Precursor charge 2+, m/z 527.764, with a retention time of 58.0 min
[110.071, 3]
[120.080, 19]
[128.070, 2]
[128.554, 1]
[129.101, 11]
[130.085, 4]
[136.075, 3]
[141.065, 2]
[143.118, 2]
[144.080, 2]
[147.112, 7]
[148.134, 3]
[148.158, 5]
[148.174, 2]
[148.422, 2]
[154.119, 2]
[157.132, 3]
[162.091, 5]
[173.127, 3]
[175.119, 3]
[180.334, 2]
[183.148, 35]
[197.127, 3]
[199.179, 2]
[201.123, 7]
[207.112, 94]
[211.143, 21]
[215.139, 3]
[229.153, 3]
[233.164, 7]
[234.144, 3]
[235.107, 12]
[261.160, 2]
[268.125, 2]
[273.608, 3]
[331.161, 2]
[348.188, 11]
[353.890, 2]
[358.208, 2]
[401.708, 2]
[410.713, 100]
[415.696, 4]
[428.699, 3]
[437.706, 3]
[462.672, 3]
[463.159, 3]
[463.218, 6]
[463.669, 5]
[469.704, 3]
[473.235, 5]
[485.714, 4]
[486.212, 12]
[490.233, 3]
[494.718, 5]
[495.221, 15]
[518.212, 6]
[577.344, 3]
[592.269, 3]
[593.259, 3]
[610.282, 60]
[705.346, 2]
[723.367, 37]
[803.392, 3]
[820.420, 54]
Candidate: SFPLFDNSK
Conf.: 99%
Modified residues: none
Calculated monoisotopic mass: 1053.5131 Da
Cleavages seen: 7 of 8
Protein match: Protein FAM83B (FAM83B, Q5T0W9)
Residues: 664-672
Organism: Homo sapiens
Measured neutral mass: 1053.513 Da
Residues the ladder does not order: S1-F2
Assigned peaks:
[110.071, 3] "?"
[120.080, 19] "Imm-F"
[128.070, 2] "?"
[128.554, 1] "?"
[129.101, 11] "y1-H2O"
[130.085, 4] "y1-NH3"
[136.075, 3] "?"
[141.065, 2] "?"
[143.118, 2] "?"
[144.080, 2] "?"
[147.112, 7] "y1"
[148.134, 3] "?"
[148.158, 5] "?"
[148.174, 2] "?"
[148.422, 2] "?"
[154.119, 2] "?"
[157.132, 3] "?"
[162.091, 5] "?"
[173.127, 3] "?"
[175.119, 3] "?"
[180.334, 2] "?"
[183.148, 35] "PL-CO internal"
[197.127, 3] "?"
[199.179, 2] "?"
[201.123, 7] "?"
[207.112, 94] "a2"
[211.143, 21] "PL internal"
[215.139, 3] "?"
[229.153, 3] "?"
[233.164, 7] "LF-CO internal"
[234.144, 3] "y2"
[235.107, 12] "b2"
[261.160, 2] "LF internal"
[268.125, 2] "?"
[273.608, 3] "?"
[331.161, 2] "y3-NH3"
[348.188, 11] "y3"
[353.890, 2] "?"
[358.208, 2] "?"
[401.708, 2] "y7-H2O^2"
[410.713, 100] "y7^2"
[415.696, 4] "?"
[428.699, 3] "?"
[437.706, 3] "?"
[462.672, 3] "?"
[463.159, 3] "?"
[463.218, 6] "y4"
[463.669, 5] "?"
[469.704, 3] "?"
[473.235, 5] "PLFD internal"
[485.714, 4] "?"
[486.212, 12] "?"
[490.233, 3] "?"
[494.718, 5] "?"
[495.221, 15] "?"
[518.212, 6] "?"
[577.344, 3] "?"
[592.269, 3] "y5-H2O"
[593.259, 3] "y5-NH3"
[610.282, 60] "y5"
[705.346, 2] "?"
[723.367, 37] "y6"
[803.392, 3] "y7-NH3"
[820.420, 54] "y7"

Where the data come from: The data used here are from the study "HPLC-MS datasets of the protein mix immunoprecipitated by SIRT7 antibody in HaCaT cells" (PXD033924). organism=Homo sapiens. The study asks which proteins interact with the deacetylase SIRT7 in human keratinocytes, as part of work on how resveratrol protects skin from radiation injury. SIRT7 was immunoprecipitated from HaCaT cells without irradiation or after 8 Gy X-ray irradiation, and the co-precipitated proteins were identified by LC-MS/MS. Sample details: strain: HaCaT; material: keratinocyte cell lysate; medium: DMEM with 10% fetal bovine serum. Enzymatic digestion was performed using trypsin. Mass spectrometer: Orbitrap Fusion. Fragmentation method: HCD.